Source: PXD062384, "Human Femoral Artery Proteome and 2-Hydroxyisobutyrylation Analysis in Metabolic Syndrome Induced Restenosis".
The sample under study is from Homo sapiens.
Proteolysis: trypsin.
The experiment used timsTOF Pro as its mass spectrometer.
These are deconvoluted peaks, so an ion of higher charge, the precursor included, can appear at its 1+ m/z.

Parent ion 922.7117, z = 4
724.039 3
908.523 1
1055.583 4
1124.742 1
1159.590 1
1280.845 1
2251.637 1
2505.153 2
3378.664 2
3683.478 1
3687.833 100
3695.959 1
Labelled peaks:
m/z 1055.583: y_8
m/z 724.039: y_17+++
m/z 908.523: b_8
m/z 2505.153: b_21
m/z 3687.833: p
Best hit: LVRPEVDVMC(cam)TAFHDN(deam)EETFLKKYLYEIAR [low]
Observed mass: 3686.818 Da